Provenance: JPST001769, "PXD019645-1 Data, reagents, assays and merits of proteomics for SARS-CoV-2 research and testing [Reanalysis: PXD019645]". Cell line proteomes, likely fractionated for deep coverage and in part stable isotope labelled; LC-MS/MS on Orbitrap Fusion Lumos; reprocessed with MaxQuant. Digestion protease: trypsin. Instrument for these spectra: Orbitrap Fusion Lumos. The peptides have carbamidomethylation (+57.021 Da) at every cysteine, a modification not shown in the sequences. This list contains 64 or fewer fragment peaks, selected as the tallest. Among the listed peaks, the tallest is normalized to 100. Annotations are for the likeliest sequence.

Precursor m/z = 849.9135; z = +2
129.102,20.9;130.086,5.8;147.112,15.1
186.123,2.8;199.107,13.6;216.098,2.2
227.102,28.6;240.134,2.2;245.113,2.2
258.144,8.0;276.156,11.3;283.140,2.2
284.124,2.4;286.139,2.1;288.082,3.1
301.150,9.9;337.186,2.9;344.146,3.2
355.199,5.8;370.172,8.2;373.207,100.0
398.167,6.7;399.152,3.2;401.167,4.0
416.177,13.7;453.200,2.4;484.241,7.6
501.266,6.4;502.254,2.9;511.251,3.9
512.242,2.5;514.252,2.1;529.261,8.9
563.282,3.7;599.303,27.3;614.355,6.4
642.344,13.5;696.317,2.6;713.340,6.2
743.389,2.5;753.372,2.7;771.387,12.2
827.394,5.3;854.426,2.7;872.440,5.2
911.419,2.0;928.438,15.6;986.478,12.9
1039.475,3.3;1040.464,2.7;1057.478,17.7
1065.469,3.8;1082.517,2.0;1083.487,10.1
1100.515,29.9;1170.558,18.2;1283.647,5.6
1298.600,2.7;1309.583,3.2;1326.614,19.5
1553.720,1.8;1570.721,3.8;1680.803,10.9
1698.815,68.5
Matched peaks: y1-H2O at 129.102, y1-NH3 at 130.086, y1 at 147.112, b2 at 186.123, int PE-CO at 199.107, int TN at 216.098, int PE at 227.102, y2-H2O at 258.144, y2 at 276.156, b3-H2O at 283.140, b3-NH3 at 284.124, int GDD at 288.082, b3 at 301.150, int DDL at 344.146, y3-H2O at 355.199, y3 at 373.207, b4-H2O at 398.167, b4-NH3 at 399.152, int GDDL at 401.167, b4 at 416.177, int PEPE at 453.200, y4-H2O at 484.241, a5 at 501.266, y4 at 502.254, b5-H2O at 511.251, b5 at 529.261, y5 at 599.303, b6 at 642.344, y6-NH3 at 696.317, y6 at 713.340, a7 at 743.389, b7-H2O at 753.372, b7 at 771.387, y7 at 827.394, b8-H2O at 854.426, b8 at 872.440, y8 at 928.438, b9 at 986.478, y9-H2O at 1039.475, y9 at 1057.478, b10-H2O at 1082.517, b10-NH3 at 1083.487, b10 at 1100.515, y10 at 1170.558, y11 at 1283.647, b12-NH3 at 1309.583, b12 at 1326.614, y14 at 1570.721, parent at 1698.815
Call: KGDDLLETNNPEPEK, probability 0.99
Modifications: none; Monoisotopic mass: 1697.8108 Da; Error: +1.0 ppm; Bond coverage: 14 of 14; Observed mass: 1697.812 Da; Order not shown by the fragments: none